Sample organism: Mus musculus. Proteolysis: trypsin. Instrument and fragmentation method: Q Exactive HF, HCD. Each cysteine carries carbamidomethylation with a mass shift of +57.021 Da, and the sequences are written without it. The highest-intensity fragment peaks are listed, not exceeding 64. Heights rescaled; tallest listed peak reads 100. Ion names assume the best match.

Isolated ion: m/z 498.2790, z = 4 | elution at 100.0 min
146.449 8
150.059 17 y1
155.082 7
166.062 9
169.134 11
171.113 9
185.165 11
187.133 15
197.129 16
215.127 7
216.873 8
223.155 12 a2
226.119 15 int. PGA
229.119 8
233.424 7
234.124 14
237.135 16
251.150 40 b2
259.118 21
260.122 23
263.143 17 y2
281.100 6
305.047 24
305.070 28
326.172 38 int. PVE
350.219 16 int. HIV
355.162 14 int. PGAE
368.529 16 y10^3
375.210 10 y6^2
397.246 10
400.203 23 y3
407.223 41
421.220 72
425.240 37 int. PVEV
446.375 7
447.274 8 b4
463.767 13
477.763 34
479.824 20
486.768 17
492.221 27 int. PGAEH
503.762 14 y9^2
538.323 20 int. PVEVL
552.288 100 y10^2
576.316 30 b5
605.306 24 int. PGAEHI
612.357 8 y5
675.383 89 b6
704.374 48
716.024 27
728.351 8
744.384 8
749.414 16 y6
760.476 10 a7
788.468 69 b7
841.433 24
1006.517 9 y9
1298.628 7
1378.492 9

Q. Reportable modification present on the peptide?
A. No, there is none to report.

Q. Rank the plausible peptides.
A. IHPVEVLVPGAEHIVHLM
Conf.: 99%

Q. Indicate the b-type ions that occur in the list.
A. b2, b4, b5, b6 and b7.

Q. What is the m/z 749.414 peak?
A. m/z 749.414 is y6: the last 6 residues (HIVHLM), charge 1+.

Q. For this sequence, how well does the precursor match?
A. m/z (calc) = 498.2790; error = 0.0 ppm.